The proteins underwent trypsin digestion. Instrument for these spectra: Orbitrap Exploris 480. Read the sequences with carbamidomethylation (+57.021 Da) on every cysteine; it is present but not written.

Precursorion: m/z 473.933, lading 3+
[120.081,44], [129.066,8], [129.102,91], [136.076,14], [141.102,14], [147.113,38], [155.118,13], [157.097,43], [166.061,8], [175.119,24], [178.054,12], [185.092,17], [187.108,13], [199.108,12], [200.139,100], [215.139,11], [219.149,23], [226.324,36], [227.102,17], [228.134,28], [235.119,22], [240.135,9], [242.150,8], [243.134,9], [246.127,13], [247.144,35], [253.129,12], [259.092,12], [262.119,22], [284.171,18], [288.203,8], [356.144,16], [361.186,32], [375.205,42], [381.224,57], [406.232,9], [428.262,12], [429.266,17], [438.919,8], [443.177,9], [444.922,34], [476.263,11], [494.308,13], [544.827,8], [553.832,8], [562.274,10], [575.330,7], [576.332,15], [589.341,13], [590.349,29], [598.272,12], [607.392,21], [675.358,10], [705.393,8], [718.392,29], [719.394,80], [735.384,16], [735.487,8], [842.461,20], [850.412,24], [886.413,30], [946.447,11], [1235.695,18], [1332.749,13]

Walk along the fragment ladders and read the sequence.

The precursor ion at m/z 473.933 carries charge 3+, so its neutral mass is 1418.777 Da.

Beginning at water plus a proton (19.018), read the y ions from the C-terminus:
y1 147.113: +128.095 = K
y2 284.171: +137.058 = H
y3 381.224: +97.053 = P
y4 494.308: +113.084 = L/I
y5 607.392: +113.084 = L/I
y6 735.487: +128.095 = K
y ion 1235.695: +500.208 = an unresolved gap
y ion 1332.749: +97.054 = P
Last y ion to whole peptide (MH+): 87.04 = S

b series, N-terminal end first, starting from the mass of a proton (1.007):
b2 185.092: +184.085 = a gap that could be P + S
b4 443.177: +258.085 = tentatively E + E

The complement of y 735.487 lies 242.13 from b 443.177: a gap that could be E + L/I, or K + N

So far the sequence reads SP[258.085][242.13]KLLPHK, with masses in place of the unread parts. L = Leu or Ile.

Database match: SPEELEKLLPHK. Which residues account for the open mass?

258.085 Da is EE, whose residues add up to 258.085.
242.13 Da is LE, whose residues add up to 242.127.
The whole peptide comes to 1418.777 Da, against 1418.777 measured.

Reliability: very high, 99%
Explained peaks: 129.10 = y1-H2O | 147.11 = y1 | 157.10 = a2 | 185.09 = b2 | 284.17 = y2 | 381.22 = y3 | 443.18 = b4 | 444.92 = y11+++ | 494.31 = y4 | 544.83 = y9-H2O++ | 553.83 = y9++ | 607.39 = y5 | 735.49 = y6 | 1235.70 = y10 | 1332.75 = y11